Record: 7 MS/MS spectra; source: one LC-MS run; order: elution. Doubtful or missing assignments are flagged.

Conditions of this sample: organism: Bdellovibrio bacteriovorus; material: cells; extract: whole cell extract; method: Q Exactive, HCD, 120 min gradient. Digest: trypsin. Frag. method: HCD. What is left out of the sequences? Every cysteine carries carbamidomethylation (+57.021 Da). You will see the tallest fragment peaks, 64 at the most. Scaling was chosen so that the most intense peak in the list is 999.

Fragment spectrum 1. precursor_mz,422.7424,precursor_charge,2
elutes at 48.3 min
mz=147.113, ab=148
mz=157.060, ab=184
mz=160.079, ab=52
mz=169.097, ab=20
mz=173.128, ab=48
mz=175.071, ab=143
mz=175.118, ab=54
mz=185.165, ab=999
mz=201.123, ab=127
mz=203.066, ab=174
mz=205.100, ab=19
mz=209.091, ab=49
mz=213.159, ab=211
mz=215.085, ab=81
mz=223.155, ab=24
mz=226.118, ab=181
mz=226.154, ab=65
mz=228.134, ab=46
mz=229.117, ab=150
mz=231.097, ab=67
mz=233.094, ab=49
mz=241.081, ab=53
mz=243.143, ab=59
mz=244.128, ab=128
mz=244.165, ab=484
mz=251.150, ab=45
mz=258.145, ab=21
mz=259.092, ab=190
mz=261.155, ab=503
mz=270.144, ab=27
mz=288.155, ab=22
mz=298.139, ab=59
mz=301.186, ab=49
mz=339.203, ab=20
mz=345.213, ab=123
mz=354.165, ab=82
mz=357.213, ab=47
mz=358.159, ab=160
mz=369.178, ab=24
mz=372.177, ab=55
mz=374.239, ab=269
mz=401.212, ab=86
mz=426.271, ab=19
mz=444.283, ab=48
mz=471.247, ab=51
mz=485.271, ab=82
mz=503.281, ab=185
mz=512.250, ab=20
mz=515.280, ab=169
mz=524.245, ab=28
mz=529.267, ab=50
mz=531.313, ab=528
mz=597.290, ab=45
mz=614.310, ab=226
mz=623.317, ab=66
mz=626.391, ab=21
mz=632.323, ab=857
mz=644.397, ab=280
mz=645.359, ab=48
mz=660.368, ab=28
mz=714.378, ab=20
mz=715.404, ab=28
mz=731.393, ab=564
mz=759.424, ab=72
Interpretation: IVEELNK [confident, 99%]
PTMs: none
Ion assignments: 147.113 y1, 185.165 a2, 201.123 int VE-CO, 213.159 b2, 228.134 int LN, 229.117 int VE, 231.097 int EE-CO, 241.081 int EE-H2O, 243.143 y2-H2O, 244.128 y2-NH3, 259.092 int EE, 261.155 y2, 354.165 int EEL-H2O, 357.213 y3-NH3, 358.159 int VEE, 372.177 int EEL, 374.239 y3, 471.247 b4, 485.271 y4-H2O, 503.281 y4, 614.310 y5-H2O, 632.323 y5, 731.393 y6

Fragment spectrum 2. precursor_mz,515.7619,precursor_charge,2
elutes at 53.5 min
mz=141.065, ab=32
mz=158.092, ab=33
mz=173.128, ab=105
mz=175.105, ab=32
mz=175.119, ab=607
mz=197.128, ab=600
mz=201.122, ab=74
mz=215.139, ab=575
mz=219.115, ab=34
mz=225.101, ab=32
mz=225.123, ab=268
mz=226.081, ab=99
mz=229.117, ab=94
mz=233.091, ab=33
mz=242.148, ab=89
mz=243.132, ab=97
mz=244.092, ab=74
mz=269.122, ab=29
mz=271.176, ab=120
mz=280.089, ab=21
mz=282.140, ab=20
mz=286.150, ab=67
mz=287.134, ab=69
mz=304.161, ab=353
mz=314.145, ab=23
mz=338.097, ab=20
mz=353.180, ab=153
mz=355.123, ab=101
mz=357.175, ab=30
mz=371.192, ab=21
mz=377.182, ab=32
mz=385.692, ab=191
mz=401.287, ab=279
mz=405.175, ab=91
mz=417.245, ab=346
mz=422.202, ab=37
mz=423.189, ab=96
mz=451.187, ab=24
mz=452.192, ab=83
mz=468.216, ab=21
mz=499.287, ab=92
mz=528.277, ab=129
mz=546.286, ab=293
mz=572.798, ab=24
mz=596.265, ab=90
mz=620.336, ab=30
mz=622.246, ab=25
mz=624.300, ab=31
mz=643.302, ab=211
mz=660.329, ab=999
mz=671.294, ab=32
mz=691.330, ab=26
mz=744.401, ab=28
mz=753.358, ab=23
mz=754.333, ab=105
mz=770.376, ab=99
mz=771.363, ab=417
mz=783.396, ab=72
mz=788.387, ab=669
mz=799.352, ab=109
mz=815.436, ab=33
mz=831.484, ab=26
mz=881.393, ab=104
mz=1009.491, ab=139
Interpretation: ELQNEIER [confident, 99%]
PTMs: none
Ion assignments: 158.092 y1-NH3, 175.119 y1, 215.139 a2, 225.123 b2-H2O, 226.081 int NE-H2O, 242.148 int LQ, 243.132 b2, 244.092 int NE, 286.150 y2-H2O, 287.134 y2-NH3, 304.161 y2, 353.180 b3-H2O, 357.175 int NEI, 371.192 b3, 385.692 y6-H2O++, 417.245 y3, 528.277 y4-H2O, 546.286 y4, 596.265 b5-H2O, 643.302 y5-NH3, 660.329 y5, 770.376 y6-H2O, 771.363 y6-NH3, 788.387 y6

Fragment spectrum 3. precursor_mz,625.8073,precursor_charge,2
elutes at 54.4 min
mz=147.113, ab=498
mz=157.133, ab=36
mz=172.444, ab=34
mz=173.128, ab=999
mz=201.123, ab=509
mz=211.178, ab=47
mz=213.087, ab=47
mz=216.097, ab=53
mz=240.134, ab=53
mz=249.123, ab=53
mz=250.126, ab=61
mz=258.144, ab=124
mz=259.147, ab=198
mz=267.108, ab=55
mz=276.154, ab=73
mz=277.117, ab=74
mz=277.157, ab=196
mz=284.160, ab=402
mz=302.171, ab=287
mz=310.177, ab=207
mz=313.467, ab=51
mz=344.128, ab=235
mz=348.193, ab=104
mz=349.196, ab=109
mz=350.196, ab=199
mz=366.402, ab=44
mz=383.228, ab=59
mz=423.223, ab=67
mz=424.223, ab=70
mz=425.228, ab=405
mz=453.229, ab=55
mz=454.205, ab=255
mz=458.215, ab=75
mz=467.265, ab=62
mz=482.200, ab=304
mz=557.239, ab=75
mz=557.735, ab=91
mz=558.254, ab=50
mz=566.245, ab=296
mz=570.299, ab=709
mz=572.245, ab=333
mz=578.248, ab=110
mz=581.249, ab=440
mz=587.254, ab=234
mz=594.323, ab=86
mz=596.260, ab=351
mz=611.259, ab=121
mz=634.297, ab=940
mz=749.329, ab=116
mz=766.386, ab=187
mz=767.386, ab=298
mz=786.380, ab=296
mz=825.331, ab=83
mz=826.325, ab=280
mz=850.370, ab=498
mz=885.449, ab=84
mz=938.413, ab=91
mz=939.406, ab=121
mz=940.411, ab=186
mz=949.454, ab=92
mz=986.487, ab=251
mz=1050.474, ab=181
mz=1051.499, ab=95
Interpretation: SITVTDPNM[Oxidation]TR [confident, 99%]
PTMs: oxidation on M9
Ion assignments: 173.128 a2, 201.123 b2, 284.160 b3-H2O, 302.171 b3, 383.228 b4-H2O, 570.299 y5-CH4SO, 634.297 y5, 749.329 y6, 850.370 y7, 986.487 y9-CH4SO

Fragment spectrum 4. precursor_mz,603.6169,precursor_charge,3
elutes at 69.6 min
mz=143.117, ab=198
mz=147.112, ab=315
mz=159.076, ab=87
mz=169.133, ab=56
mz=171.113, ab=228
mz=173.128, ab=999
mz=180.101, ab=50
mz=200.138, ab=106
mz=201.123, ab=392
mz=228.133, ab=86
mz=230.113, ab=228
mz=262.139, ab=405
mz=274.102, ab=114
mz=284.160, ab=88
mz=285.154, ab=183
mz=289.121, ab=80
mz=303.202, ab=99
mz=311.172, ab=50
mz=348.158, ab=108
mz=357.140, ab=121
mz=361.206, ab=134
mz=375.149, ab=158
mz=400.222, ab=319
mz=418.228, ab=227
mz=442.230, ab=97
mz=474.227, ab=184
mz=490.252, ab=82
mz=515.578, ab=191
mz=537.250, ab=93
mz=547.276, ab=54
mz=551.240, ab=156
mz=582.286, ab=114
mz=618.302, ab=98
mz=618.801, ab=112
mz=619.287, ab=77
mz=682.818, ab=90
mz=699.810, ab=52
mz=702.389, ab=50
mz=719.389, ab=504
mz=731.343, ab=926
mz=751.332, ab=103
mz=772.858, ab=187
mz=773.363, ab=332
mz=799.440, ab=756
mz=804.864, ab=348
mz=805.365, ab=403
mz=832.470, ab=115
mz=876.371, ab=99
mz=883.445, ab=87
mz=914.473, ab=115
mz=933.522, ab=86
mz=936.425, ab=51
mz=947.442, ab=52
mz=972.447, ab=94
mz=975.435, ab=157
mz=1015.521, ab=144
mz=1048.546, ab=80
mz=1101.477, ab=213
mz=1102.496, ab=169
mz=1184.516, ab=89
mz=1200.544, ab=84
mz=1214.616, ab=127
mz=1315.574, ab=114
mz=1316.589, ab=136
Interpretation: SIM[Oxidation]PEERPSFEEVDK [confident, 99%]
PTMs: oxidation on M3
Ion assignments: 147.112 y1, 173.128 a2, 201.123 b2, 262.139 y2, 284.160 b3-CH4SO, 348.158 b3, 361.206 y3, 490.252 y4, 582.286 parent-CH4SO+++, 618.302 y10++, 618.801 y10++ isotope, 619.287 y5, 682.818 y11++, 731.343 y12++, 772.858 y13-CH4SO++, 773.363 y13-CH4SO++ isotope, 804.864 y13++, 805.365 y13++ isotope

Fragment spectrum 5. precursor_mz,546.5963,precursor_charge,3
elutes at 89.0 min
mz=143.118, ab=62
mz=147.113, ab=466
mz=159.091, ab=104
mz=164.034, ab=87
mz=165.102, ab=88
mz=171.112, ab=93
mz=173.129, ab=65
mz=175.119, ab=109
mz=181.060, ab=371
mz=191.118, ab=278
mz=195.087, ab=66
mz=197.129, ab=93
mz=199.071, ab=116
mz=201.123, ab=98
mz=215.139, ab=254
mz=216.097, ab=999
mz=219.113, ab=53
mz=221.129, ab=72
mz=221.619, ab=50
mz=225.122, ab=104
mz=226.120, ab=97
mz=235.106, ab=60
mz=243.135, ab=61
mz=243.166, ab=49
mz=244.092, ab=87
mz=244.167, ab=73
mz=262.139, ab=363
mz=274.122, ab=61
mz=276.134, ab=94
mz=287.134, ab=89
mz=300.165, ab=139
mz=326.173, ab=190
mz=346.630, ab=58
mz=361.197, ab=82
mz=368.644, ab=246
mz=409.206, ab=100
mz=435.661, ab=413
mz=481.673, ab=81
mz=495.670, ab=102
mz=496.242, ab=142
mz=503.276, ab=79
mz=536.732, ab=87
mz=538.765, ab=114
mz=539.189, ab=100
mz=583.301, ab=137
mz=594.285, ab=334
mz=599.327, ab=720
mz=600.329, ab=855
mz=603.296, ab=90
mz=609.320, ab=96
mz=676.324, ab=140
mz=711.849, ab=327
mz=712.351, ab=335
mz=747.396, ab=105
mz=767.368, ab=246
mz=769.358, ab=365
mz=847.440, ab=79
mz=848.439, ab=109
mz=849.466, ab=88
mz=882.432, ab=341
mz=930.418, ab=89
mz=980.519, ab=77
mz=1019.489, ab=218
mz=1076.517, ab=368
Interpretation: SQAFQGHLCISFDK [confident, 99%]
PTMs: only the fixed ones
Ion assignments: 147.113 y1, 173.129 int IS-CO, 191.118 int AF-CO, 195.087 int GH, 199.071 b2-NH3, 201.123 int IS, 216.097 b2, 219.113 int AF, 235.106 int SF, 262.139 y2, 274.122 int LC, 276.134 int FQ, 287.134 b3, 409.206 y3, 496.242 y4, 538.765 y9++, 594.285 y10-NH3++, 609.320 y5, 676.324 y11++, 711.849 y12++, 712.351 y12++ isotope, 767.368 y13-NH3++, 769.358 y6, 882.432 y7, 1019.489 y8, 1076.517 y9

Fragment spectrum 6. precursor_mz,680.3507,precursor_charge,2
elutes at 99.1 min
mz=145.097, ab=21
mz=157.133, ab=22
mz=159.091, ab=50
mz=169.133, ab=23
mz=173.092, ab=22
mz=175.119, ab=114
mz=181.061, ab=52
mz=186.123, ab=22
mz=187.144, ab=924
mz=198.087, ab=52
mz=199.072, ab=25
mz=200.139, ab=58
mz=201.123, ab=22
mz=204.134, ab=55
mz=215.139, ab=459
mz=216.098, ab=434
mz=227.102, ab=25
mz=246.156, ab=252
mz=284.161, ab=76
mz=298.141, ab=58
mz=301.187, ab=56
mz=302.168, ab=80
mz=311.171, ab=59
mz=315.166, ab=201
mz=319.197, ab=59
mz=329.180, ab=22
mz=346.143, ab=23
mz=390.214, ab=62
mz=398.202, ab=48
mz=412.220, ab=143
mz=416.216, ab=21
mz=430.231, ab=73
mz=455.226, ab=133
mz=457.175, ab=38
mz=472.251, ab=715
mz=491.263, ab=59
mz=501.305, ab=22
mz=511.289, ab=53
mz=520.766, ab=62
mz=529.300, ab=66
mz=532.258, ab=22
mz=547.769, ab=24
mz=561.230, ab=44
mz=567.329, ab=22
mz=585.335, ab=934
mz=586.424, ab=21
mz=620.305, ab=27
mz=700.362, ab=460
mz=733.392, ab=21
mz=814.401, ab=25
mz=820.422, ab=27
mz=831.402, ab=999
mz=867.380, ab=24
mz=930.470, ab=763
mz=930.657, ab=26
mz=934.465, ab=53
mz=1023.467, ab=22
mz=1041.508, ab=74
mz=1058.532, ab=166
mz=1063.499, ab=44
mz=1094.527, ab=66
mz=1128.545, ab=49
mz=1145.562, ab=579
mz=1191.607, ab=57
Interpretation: TLSQVMDIPEAR [confident, 99%]
PTMs: none
Ion assignments: 175.119 y1, 187.144 a2, 198.087 int SQ-H2O, 201.123 int LS, 215.139 b2, 216.098 int SQ, 227.102 int PE, 246.156 y2, 284.161 b3-H2O, 298.141 int PEA, 302.168 b3, 311.171 int LSQ-H2O, 315.166 int SQV, 329.180 int LSQ, 346.143 int VMD, 412.220 b4-H2O, 430.231 b4, 455.226 y4-NH3, 472.251 y4, 501.305 a5, 511.289 b5-H2O, 520.766 y9-H2O++, 529.300 b5, 567.329 y5-H2O, 585.335 y5, 700.362 y6, 831.402 y7, 930.470 y8, 1041.508 y9-NH3, 1058.532 y9, 1128.545 y10-NH3, 1145.562 y10

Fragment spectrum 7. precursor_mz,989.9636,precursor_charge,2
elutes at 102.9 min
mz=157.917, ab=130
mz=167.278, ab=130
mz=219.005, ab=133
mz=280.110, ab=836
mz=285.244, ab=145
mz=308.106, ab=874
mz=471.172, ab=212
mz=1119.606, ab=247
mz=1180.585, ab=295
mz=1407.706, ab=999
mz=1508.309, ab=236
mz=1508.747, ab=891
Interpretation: CFYTGGSSATSGLVETVSR [tentative, 60%]
Ion assignments: 280.110 a2, 308.106 b2, 471.172 b3, 1119.606 y11, 1407.706 y15, 1508.747 y16